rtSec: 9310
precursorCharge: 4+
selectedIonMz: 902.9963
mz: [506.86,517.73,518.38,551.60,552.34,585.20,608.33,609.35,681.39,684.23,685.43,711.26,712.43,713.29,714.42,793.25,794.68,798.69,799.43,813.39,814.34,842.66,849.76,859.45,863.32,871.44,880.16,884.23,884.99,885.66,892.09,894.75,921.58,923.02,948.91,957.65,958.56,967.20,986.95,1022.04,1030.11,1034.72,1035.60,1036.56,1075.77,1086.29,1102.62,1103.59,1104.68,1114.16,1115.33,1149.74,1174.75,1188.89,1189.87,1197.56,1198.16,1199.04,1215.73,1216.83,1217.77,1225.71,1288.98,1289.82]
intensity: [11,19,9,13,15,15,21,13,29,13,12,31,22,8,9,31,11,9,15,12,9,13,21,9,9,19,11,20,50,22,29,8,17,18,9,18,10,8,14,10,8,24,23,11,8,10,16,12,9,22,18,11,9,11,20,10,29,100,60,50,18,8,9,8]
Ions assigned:
711.26 y4
1034.72 y7 +PLL
921.58 y15^2
1102.62 b8
1215.73 b9 +L
1103.59 b8 13C
1216.83 b9 13C
Suggested sequence: [TMT6plex]-GAQVVEC[Carbamidomethyl]ELPAGQQAPLVVLGQTPLLGM[Oxidation]MK[TMT6plex]
Probability: 0.60
Other contenders: [TMT6plex]-GAQVVEC[Carbamidomethyl]ELPAGQQAPLVVLGQTPLLGMM[Oxidation]K[TMT6plex] (confidence 0.25)
Positional isomers that this scan does not fully resolve.
Protein match: Narbonolide/10-deoxymethynolide synthase PikA1 (PAPYR_8948, A0ABQ8U9J5)

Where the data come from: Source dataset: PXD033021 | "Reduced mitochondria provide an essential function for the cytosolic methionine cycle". The sample originates from Paratrimastix pyriformis. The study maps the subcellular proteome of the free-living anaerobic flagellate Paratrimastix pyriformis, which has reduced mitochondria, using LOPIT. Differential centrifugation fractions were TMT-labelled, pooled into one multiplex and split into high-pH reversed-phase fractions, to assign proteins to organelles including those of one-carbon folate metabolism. The sample: material: cells; tmt channels: differential centrifugation subcellular fractions (LOPIT). The enzyme used for digestion was trypsin. For these measurements the instrument was Orbitrap Fusion and fragmentation was done by CID. MS2 resolution: low (0.5 m/z tolerance).